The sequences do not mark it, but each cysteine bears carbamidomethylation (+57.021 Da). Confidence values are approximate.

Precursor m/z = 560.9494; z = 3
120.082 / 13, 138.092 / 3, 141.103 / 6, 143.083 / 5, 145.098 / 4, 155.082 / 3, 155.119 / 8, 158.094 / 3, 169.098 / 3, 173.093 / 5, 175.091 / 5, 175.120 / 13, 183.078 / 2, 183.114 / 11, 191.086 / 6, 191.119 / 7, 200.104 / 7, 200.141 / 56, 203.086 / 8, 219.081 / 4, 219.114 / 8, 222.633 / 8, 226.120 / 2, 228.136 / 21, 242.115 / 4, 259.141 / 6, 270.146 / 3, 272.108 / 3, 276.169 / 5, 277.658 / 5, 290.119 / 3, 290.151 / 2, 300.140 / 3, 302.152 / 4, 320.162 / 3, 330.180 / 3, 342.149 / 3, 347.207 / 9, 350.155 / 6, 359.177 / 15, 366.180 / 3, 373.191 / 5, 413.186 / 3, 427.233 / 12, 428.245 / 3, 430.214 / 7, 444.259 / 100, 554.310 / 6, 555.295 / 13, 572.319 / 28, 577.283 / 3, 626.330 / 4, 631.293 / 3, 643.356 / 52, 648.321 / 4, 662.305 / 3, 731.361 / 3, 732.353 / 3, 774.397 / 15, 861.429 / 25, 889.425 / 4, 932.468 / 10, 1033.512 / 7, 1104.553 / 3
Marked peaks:
  175.120 y1
  276.169 y2
  347.207 y3
  444.259 y4
  222.633 y4^2
  572.319 y5
  643.356 y6
  774.397 y7
  861.429 y8
  932.468 y9
  1033.512 y10
  1104.553 y11
  228.136 b2
  359.177 b3
  430.214 b4
  577.283 b5
  648.321 b6
  158.094 y1-NH3
  259.141 y2-NH3
  330.180 y3-NH3
  427.233 y4-NH3
  554.310 y5-H2O
  555.295 y5-NH3
  277.658 y5-H2O^2
  626.330 y6-NH3
  342.149 b3-NH3
  413.186 b4-NH3
  631.293 b6-NH3
  731.361 b7-H2O
  889.425 b9-H2O
  200.141 a2
  141.103 internal PA-CO
  145.098 internal AT-CO
  155.082 internal AT-H2O
  169.098 internal PA
  173.093 internal AT
  175.091 internal MA-CO
  191.086 internal SM-CO
  191.119 internal AF-CO
  200.104 internal AQ
  203.086 internal MA
  219.081 internal SM
  219.114 internal AF
  226.120 internal QP
  270.146 internal PAT
  272.108 internal ASM-H2O
  290.119 internal ASM
  290.151 internal AFA
  302.152 internal FAT-H2O
  320.162 internal FAT
  350.155 internal MAF
  120.082 immonium F
Top hit: NLMAFATASMAQPATR
Reliability: high
Competing matches: n/a
Molecular formula: C71H117N21O22S2; Theoretical neutral mass: 1679.8123 Da; Protein's organism: Homo sapiens; Neutral mass: 1679.826 Da; Residues the ladder does not order: N1-L2

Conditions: The specimen is from Homo sapiens. The enzyme used for digestion was trypsin. The fragmentation method was HCD.